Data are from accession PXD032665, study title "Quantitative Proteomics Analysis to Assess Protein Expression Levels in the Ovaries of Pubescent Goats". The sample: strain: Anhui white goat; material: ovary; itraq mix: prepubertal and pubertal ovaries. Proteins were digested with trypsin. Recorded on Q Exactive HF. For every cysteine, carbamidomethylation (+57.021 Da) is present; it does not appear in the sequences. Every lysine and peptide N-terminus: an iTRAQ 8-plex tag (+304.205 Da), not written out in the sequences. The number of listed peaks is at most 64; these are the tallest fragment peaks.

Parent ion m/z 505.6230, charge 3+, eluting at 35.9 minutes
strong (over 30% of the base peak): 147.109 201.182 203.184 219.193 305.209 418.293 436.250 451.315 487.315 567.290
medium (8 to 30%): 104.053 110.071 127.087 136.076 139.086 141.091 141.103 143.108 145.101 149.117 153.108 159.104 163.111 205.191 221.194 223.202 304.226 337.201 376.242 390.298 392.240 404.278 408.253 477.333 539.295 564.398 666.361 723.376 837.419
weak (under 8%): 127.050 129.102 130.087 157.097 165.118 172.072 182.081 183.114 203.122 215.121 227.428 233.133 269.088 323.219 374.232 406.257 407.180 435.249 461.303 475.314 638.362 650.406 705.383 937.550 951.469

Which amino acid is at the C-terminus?
Lysine, K.

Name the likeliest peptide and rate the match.
MMVGNNLK
ID confidence: almost certain

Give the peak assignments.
{"104.05": "imm M", "305.21": "whole tag", "408.25": "a1", "436.25": "b1", "451.32": "y1", "539.30": "a2", "564.40": "y2", "567.29": "b2", "638.36": "a3", "666.36": "b3", "723.38": "b4", "837.42": "b5", "951.47": "b6"}

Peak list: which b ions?
b1, b2, b3, b4, b5 and b6.

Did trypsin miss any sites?
Count: 0.

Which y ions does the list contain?
y1 and y2.

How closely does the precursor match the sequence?
Calculation gives m/z 505.6263, hence an error of -6.5 ppm.